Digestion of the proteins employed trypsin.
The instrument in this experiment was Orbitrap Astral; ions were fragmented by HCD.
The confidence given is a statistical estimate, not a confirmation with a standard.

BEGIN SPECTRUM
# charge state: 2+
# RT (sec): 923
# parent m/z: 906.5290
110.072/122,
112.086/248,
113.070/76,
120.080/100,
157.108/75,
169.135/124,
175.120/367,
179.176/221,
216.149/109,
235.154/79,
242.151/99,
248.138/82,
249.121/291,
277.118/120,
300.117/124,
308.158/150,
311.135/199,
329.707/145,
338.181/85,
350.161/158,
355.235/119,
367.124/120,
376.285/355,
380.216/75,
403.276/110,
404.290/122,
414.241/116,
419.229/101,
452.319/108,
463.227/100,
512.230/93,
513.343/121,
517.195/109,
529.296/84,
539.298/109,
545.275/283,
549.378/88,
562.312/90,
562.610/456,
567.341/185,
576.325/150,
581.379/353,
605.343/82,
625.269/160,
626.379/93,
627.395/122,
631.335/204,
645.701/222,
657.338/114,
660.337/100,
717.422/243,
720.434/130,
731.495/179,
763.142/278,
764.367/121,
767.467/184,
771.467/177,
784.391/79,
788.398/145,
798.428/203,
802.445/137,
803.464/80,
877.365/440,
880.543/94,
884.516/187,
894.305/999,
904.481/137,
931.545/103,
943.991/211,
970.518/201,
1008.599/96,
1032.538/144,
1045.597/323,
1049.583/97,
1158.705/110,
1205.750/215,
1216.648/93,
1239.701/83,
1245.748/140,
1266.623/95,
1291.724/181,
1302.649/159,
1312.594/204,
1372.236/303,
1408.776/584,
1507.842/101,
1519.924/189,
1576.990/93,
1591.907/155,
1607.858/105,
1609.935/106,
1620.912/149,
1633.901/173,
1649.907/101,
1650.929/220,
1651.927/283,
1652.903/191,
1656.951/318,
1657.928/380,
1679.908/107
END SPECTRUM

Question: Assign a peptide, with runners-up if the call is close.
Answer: (+304.21)-VYSLIQSLTSQIR, probability 0.99

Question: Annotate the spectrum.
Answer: 175.120 [y1], 717.422 [y6], 1045.597 [y9], 1158.705 [y10], 1408.776 [y12], 404.290 [b1], 567.341 [b2], 767.467 [b4], 880.543 [b5], 1008.599 [b6], 157.108 [y1-H2O], 1507.842 [b11-NH3], 1620.912 [b12-NH3], 376.285 [a1], 626.379 [a3], 112.086 [imm. R-NH3]

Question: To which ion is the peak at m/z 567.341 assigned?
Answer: The signal at m/z 567.341 is annotated b2: the first 2 residues (VY), charge 1+.